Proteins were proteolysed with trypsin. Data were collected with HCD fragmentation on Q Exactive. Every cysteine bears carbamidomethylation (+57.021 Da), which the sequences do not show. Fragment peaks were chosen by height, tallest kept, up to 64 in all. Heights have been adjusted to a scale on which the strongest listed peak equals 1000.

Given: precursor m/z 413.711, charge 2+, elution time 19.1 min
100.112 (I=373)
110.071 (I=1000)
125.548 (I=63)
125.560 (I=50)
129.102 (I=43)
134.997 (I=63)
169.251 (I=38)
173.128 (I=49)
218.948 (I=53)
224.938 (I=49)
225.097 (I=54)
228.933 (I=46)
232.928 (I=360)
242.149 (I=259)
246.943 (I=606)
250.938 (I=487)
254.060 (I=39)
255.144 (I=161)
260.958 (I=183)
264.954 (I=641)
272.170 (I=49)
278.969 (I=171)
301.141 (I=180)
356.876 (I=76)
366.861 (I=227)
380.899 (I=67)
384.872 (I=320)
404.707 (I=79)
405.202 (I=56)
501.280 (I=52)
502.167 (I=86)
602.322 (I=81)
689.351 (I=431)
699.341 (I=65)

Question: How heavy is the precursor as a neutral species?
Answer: 825.407 Da, obtained as 2 × (m/z − 1.00728).

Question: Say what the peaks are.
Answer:
272.170 y2 +PR
501.280 y4 +TQ
602.322 y5 +T
689.351 y6 +S
225.097 b2 +HS
255.144 y2-17
404.707 precursor-18^2
110.071 imm(H)

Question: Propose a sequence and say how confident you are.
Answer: HSTTQPR (0.98)

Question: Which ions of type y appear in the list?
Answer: y2, y4, y5 and y6.

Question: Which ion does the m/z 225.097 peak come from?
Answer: m/z 225.097 corresponds to b2, i.e. the first 2 residues (HS), charge 1+.

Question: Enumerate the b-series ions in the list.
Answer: b2.